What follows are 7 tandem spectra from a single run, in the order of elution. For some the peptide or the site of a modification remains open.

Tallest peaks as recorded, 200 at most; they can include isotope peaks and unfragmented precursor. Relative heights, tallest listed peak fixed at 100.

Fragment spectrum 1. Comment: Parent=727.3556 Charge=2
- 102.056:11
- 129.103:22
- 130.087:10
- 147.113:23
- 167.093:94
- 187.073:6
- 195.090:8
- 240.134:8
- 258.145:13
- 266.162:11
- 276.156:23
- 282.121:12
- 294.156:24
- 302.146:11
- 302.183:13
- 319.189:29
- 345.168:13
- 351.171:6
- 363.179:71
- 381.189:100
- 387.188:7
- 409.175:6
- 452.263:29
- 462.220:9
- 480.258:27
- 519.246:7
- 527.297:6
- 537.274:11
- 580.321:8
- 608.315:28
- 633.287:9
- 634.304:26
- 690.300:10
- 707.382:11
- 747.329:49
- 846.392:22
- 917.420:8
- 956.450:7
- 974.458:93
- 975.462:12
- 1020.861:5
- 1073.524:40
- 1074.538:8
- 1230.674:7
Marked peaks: y1 (147.11), y2 (276.16), y4 (462.22), y5 (519.25), y7 (633.29), y8 (690.30), y9 (747.33), y10 (846.39), y11 (917.42), y12 (974.46), y13 (1073.52), y14++ (634.30), b3 (381.19), b4 (480.26), b5 (537.27), b6 (608.32), b7 (707.38), y1-H2O (129.10), y1-NH3 (130.09), y2-H2O (258.15), y3-H2O (387.19), y12-H2O (956.45), b3-H2O (363.18), a4 (452.26), a6 (580.32), int. GE (187.07), int. H[Carbamidomethyl]V-CO (266.16), int. SH[Carbamidomethyl] (282.12), int. H[Carbamidomethyl]V (294.16), imm. E (102.06), y12 M+1 (975.46)
Assignment: VSH[Carbamidomethyl]VGAVGGGGGGEEK
Confidence: low, 45%
Other candidates: [Carbamidomethyl]-VSHVGAVGGGGGGEEK - very low, 30%
These differ only in where the modification sits.

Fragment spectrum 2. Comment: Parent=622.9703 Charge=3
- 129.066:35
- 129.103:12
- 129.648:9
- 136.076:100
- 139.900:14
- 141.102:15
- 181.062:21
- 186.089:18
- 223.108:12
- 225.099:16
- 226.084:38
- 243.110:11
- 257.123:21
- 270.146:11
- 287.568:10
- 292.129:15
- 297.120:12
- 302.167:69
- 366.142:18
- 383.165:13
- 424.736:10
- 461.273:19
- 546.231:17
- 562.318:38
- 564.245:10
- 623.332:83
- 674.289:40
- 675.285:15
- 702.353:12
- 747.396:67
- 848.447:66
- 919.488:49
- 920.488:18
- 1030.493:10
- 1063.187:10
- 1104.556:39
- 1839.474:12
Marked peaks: y3 (461.27), y4 (562.32), y6 (747.40), y7 (848.45), y7++ (424.74), y8 (919.49), y10 (1104.56), b2 (243.11), b5 (564.25), y1-H2O (129.10), b2-H2O (225.10), b2-NH3 (226.08), b3-NH3 (297.12), b4-H2O (383.17), b5-H2O (546.23), b6-H2O (674.29), int. AG (129.07), int. NA (186.09), int. QAG (257.12), int. YQ (292.13), imm. Y (136.08), y8 M+1 (920.49)
Assignment: QNASYQAGQATGQTKE[Carbamidomethyl]K
Confidence: low, 40%
Other candidates: QNASYQAGQATGQTK[Carbamidomethyl]EK - very low, 35%
These differ only in where the modification sits.

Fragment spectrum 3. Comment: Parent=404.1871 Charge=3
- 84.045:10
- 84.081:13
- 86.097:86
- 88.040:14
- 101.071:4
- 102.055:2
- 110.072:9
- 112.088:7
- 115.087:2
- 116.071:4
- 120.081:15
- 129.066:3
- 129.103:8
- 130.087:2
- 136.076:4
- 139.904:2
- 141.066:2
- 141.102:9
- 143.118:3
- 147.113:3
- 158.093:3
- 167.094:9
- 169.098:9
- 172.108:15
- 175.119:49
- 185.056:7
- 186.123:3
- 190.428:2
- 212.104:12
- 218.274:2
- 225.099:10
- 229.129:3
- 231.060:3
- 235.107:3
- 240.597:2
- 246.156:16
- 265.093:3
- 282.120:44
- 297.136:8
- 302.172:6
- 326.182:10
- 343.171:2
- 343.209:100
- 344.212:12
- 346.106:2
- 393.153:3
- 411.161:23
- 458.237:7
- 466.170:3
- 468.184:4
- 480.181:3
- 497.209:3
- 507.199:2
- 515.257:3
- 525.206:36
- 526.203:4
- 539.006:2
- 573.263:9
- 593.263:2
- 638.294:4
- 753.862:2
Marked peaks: y1 (175.12), y2 (246.16), y3 (343.21), y3++ (172.11), y4 (458.24), y5 (573.26), b2 (282.12), b3 (411.16), b4 (525.21), b5 (638.29), y1-NH3 (158.09), y2-NH3 (229.13), y3-NH3 (326.18), b3-H2O (393.15), b4-H2O (507.20), a4 (497.21), int. PA-CO (141.10), int. PA (169.10), int. DD (231.06), imm. E-H2O (84.05), imm. L/I (86.10), imm. D (88.04), imm. E (102.06), imm. H (110.07), imm. R-NH3 (112.09), y3 M+1 (344.21)
Assignment: [Carbamidomethyl]-SHENIDDPAR
Confidence: medium, 65%
Other candidates: SH[Carbamidomethyl]ENIDDPAR - very low, 10%
These differ only in where the modification sits.

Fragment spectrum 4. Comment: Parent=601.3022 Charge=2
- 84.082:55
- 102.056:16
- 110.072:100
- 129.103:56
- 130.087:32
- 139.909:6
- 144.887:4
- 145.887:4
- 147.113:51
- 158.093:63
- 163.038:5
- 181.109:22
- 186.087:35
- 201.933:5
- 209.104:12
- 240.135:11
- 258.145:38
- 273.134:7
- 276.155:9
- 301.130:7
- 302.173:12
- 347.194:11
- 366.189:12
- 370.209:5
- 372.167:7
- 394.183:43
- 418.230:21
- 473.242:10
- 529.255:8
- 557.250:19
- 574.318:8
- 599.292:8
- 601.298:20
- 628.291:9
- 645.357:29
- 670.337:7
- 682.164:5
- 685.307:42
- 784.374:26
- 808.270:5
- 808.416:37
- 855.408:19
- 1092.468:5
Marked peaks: y1 (147.11), y2 (276.16), y3 (347.19), y4 (418.23), y6 (574.32), y7 (645.36), y8 (808.42), y9++ (473.24), b2 (186.09), b4 (394.18), b5 (557.25), b6 (628.29), b7 (685.31), b8 (784.37), b9 (855.41), y1-H2O (129.10), y1-NH3 (130.09), y2-H2O (258.15), a2 (158.09), a4 (366.19), a5 (529.26), prec++ (601.30), int. AH-CO (181.11), int. AH (209.10), int. HY-CO (273.13), int. HY (301.13), int. AHY (372.17), imm. K-NH3 (84.08), imm. E (102.06), imm. H (110.07)
Assignment: [Carbamidomethyl]-GAAHYAGVAAEK
Confidence: medium, 70%

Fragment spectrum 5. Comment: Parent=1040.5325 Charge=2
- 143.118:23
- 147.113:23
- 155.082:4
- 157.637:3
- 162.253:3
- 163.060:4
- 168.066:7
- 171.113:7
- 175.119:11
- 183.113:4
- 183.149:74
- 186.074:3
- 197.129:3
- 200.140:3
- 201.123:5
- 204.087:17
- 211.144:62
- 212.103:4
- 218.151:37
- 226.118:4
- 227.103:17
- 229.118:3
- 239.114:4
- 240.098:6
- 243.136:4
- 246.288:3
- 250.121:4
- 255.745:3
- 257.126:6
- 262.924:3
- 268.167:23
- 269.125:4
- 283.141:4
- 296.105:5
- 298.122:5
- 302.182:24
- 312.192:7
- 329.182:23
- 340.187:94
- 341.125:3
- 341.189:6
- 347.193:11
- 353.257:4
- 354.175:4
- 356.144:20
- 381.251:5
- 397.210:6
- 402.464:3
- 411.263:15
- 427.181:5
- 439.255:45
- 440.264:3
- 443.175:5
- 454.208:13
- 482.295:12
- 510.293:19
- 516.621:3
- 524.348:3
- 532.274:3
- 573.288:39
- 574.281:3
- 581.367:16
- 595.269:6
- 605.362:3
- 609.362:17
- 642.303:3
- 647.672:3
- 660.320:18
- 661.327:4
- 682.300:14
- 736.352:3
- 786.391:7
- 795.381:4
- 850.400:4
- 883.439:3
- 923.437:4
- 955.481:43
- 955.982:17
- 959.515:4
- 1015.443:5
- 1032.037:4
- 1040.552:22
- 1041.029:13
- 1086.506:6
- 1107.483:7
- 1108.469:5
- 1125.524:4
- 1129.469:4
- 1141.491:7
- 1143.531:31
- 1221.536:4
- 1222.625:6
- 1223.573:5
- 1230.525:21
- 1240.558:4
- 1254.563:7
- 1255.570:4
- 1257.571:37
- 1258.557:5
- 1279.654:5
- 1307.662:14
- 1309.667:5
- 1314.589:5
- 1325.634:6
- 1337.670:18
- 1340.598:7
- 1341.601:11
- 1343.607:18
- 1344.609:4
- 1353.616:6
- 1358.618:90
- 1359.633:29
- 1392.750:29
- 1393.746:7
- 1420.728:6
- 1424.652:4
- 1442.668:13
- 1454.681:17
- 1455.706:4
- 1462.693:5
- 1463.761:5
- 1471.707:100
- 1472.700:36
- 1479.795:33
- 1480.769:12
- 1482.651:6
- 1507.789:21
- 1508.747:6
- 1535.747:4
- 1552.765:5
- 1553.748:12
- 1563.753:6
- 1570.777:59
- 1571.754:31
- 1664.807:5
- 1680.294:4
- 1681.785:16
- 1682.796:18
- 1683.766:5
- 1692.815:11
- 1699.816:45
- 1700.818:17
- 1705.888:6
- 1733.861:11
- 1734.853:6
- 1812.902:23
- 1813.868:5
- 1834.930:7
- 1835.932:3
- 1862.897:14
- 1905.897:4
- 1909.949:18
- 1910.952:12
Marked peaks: no assignments
Assignment: unassigned

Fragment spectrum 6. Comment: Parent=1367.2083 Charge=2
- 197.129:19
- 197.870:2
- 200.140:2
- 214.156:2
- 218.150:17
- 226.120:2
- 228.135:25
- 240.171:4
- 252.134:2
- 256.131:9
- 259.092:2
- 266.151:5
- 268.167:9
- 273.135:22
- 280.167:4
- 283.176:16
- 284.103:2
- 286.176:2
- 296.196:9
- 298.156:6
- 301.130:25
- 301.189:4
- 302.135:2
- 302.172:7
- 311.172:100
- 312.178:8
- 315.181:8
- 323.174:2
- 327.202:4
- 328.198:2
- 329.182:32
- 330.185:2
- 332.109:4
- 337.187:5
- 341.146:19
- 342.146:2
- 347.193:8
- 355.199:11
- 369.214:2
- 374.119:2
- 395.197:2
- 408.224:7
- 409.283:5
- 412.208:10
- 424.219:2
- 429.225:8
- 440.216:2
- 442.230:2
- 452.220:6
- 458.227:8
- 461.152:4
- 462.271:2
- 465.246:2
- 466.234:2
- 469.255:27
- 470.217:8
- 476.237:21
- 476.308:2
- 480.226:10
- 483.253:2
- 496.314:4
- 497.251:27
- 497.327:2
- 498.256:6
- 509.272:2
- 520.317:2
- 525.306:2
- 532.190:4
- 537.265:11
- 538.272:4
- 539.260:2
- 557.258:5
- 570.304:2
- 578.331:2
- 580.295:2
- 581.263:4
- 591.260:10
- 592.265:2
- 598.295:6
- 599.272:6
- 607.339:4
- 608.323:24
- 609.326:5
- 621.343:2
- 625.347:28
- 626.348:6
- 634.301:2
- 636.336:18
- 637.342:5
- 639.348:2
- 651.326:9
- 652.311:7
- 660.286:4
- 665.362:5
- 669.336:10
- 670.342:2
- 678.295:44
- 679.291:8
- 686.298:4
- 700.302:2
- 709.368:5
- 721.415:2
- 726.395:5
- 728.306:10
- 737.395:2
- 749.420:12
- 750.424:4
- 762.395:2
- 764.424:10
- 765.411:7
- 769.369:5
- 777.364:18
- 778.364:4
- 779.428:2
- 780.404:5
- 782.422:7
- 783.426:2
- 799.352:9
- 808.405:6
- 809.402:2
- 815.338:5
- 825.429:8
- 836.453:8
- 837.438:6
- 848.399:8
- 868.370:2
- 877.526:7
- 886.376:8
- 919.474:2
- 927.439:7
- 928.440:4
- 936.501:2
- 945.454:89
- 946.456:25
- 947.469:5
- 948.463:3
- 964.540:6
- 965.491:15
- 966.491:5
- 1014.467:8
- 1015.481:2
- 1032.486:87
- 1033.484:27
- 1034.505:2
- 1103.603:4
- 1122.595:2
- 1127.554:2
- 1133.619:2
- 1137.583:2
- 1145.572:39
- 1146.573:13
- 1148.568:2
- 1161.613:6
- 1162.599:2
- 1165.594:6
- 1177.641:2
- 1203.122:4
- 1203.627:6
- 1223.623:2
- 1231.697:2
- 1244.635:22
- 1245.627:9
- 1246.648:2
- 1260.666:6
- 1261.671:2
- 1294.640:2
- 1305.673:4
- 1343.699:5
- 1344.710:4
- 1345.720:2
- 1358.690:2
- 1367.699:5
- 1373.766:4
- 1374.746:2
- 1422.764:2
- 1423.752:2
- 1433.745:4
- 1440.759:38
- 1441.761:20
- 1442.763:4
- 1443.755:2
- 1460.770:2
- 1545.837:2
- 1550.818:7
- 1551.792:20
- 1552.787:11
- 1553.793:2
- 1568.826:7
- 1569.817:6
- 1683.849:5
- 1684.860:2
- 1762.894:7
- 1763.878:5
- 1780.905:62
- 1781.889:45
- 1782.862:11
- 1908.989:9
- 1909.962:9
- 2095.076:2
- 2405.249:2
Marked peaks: y2 (218.15), y3 (347.19), y4 (476.24), y5 (591.26), y6 (678.30), y7 (777.36), y8 (848.40), y9 (945.45), y10 (1032.49), y11 (1145.57), y12 (1244.64), y13 (1343.70), y14 (1440.76), y15 (1568.83), y16 (1683.85), y17 (1780.91), y18 (1908.99), y19 (2095.08), y22 (2405.25), y22++ (1203.12), b2 (228.14), b3 (329.18), b5 (525.31), b6 (639.35), b7 (825.43), b10 (1165.59), y4-H2O (458.23), y6-H2O (660.29), y9-H2O (927.44), y10-H2O (1014.47), y11-H2O (1127.55), y15-H2O (1550.82), y15-NH3 (1551.79), y17-H2O (1762.89), b3-H2O (311.17), b4-H2O (408.22), b6-H2O (621.34), b7-NH3 (808.41), b8-NH3 (936.50), b10-NH3 (1148.57), a2 (200.14), a3 (301.19), prec-NH3++ (1358.69), int. PV (197.13), int. QP (226.12), int. SPA (256.13), int. EE (259.09), int. PAV (268.17), int. NW-CO (273.14), int. PVV (296.20), int. NW (301.13), int. VSD (302.14), int. WK (315.18), int. SDE (332.11), int. PDQ (341.15), int. SPAV (355.20), int. ATPV (369.21), int. DEE (374.12), int. PVVI (409.28), int. NWK (429.23), int. DQPV (440.22), int. SDEE (461.15), int. PVVIS (496.31), int. PVNW (497.25), int. PDQPV (537.27), int. PAVSDE (599.27), int. PVNWK (625.35), int. PDQPVV (636.34), b3-H2O M+1 (312.18), b3 M+1 (330.19), int. PDQ M+1 (342.15), int. PVNW M+1 (498.26), int. PDQPV M+1 (538.27), y5 M+1 (592.27), int. PVNWK M+1 (626.35), int. PDQPVV M+1 (637.34), y7 M+1 (778.36), b7-NH3 M+1 (809.40), y9-H2O M+1 (928.44), y9 M+1 (946.46), y10 M+1 (1033.48), y11 M+1 (1146.57), y22++ M+1 (1203.63), y13 M+1 (1344.71), y13 M+2 (1345.72), y14 M+1 (1441.76), y14 M+2 (1442.76), y14 M+3 (1443.76), y15-NH3 M+1 (1552.79), y15-NH3 M+2 (1553.79), y15 M+1 (1569.82), y16 M+1 (1684.86)
Assignment: [Carbamyl]-IATPVNWKPDQPVVISPAVSDEEAK
Confidence: fairly high, 90%
Precursor error: -0.0 ppm | Species: Arabidopsis thaliana

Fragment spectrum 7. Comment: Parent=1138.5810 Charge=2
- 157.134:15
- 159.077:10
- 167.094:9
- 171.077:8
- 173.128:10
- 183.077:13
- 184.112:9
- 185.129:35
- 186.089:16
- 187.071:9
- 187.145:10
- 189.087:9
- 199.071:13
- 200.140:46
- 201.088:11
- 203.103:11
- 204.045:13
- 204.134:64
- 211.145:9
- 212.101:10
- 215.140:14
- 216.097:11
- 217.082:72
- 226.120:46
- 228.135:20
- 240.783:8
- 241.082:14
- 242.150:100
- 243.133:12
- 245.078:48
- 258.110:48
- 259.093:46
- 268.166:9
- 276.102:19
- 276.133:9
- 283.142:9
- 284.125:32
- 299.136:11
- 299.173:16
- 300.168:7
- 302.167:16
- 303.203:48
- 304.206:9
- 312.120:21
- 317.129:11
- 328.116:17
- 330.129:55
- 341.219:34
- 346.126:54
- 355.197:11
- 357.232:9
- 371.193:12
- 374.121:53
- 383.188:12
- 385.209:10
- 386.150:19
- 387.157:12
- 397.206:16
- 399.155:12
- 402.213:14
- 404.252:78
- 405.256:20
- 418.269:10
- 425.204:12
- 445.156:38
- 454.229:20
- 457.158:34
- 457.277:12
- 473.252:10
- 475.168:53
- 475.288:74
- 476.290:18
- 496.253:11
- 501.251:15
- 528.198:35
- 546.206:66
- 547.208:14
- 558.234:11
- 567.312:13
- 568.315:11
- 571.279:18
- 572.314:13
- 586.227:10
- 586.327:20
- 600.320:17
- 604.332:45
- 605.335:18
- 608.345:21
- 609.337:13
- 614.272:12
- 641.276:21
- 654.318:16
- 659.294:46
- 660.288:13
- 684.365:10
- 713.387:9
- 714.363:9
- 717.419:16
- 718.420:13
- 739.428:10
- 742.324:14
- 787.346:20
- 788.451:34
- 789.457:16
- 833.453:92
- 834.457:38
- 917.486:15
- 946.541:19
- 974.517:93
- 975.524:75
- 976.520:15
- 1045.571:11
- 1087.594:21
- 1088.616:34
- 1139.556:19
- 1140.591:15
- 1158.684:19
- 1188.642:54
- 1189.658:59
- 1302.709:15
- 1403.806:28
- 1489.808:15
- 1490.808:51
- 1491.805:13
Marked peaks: no assignments
Assignment: no peptide assigned

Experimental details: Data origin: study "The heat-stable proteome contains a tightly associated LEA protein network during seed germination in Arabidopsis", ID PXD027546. Derived from Arabidopsis thaliana. Recorded for this sample: strain: Col-0; genotype: wild type; extract: heat-stable protein fraction. Peptides were generated by digestion with trypsin. Fragmentation by HCD; spectra measured on Q Exactive HF.